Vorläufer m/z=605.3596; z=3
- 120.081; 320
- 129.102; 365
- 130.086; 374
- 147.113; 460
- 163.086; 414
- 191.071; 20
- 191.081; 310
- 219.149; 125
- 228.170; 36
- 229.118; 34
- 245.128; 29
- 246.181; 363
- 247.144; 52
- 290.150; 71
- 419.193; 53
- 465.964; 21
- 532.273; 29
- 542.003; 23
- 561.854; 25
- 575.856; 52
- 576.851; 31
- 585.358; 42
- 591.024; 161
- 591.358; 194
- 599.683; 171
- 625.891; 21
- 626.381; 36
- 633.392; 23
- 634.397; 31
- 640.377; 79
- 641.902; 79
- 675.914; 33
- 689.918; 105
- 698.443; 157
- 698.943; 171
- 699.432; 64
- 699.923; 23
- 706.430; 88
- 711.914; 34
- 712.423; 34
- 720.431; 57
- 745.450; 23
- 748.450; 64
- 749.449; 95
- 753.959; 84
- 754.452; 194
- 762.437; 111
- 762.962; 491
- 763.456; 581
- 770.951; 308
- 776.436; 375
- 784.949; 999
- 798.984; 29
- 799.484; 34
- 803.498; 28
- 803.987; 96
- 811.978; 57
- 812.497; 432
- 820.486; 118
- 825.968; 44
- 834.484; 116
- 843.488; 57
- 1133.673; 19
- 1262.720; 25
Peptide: (+43.01)-FVELLLQRRAAVEVK (prob. 0.90)
Mods: carbamylation on the N-terminus
Elemental formula: C82H140N24O22
Calculated mass: 1813.0574 Da
Share of listed intensity explained: 71%
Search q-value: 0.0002
Source protein: Ankyrin repeat domain-containing protein 17 isoform X1 (LOC113496677, A0A7E5VUF2)
Observed mass: 1813.057 Da
Fragment annotation:
F immonium: 120.081
y1-H2O+: 129.102
y1-NH3+: 130.086
y1+: 147.113
a1+: 163.086
b1+: 191.081
y2-H2O+: 228.170
internal-VE: 229.118
y2+: 246.181
b2+: 290.150
b3+: 419.193
y12+++: 465.964
b4+: 532.273
y14+++: 542.003
y10-NH3++: 576.851
y10++: 585.358
p-NH3+++: 599.683
y11-NH3++: 633.392
y11++: 641.902
y12++: 698.443
y12++ iso1: 698.943
b12-NH3++: 711.914
b12++: 720.431
y13-H2O++: 753.959
y7-H2O+: 754.452
y13++: 762.962
b13-NH3++: 776.436
b13++: 784.949
y14-H2O++: 803.498
y14-NH3++: 803.987
y14++: 812.497
b14-NH3++: 825.968
b14++: 834.484

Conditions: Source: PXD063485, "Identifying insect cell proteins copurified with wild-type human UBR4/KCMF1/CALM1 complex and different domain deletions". In terms of species, the sample is from Trichoplusia ni. Sample details: strain: High Five cells; material: purified recombinant human UBR4/KCMF1/CALM1 complex with copurified insect proteins; extract: HisTrap affinity and size-exclusion purification. The peptides come from proteins digested with trypsin. Which instrument and fragmentation? Orbitrap Exploris 480 and HCD.